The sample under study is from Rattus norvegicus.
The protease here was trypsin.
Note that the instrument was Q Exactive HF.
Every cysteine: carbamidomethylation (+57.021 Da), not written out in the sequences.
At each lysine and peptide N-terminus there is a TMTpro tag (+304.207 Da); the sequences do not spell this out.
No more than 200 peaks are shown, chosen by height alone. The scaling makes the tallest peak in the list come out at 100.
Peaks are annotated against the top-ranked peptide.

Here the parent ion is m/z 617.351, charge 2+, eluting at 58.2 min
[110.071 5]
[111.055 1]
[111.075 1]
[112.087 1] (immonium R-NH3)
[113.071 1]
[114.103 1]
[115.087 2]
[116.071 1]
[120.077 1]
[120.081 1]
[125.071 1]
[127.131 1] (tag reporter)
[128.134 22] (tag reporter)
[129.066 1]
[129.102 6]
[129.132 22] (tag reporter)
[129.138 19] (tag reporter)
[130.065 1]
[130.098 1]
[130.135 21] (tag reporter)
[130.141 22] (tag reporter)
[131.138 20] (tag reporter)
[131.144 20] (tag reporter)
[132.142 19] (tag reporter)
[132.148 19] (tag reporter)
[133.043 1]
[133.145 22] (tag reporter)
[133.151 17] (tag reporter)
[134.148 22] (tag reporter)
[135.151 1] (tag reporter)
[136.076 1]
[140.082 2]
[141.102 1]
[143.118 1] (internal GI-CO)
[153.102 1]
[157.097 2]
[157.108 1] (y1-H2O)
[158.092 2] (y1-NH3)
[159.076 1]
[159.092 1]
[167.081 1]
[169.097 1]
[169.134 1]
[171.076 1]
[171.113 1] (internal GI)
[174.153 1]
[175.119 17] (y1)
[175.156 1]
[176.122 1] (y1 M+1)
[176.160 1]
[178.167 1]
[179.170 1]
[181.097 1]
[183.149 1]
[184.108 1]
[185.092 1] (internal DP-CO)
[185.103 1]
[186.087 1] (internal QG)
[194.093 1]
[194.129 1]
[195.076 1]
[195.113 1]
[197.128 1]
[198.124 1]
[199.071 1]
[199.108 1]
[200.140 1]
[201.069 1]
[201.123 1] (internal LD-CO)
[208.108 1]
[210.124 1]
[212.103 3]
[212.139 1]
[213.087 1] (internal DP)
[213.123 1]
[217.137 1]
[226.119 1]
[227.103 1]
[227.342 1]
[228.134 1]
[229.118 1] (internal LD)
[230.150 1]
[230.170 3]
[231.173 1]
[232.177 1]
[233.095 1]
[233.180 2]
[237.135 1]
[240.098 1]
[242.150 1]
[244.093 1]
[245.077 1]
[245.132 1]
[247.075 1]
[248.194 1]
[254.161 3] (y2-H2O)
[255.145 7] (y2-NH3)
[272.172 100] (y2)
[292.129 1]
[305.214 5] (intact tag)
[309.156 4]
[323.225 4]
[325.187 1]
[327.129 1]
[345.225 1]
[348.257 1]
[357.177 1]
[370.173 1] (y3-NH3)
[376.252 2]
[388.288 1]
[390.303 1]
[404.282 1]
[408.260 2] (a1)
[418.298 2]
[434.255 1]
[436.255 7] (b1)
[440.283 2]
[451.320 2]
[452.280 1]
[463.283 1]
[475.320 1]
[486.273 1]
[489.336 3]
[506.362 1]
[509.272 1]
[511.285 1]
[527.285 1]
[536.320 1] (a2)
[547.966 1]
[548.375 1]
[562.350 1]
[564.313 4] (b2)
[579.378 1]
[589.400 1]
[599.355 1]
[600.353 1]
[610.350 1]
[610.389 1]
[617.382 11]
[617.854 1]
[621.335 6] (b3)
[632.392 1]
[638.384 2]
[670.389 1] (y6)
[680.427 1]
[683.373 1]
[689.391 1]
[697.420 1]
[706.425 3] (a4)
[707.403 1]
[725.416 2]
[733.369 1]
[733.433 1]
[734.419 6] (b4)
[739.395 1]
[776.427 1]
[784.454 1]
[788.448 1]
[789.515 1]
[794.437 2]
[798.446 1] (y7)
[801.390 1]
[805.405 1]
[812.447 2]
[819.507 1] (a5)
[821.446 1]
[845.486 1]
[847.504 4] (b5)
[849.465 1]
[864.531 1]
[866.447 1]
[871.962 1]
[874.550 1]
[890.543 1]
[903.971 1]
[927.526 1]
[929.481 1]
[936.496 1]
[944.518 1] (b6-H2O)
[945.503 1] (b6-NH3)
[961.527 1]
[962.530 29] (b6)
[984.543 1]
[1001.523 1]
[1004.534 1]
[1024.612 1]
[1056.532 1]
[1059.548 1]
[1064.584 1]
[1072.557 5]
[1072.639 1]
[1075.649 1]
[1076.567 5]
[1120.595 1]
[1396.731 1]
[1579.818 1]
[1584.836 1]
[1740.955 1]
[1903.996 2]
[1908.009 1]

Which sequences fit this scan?
MQGILDPR (prob. 99%)

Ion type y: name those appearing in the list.
y1, y2, y6 and y7.

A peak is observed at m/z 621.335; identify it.
Identity of m/z 621.335: b3 - the first 3 residues (MQG), charge 1+.

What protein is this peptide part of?
Gephyrin (Gphn, Q03555), residues 678 to 685.

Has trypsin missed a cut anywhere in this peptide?
No, none.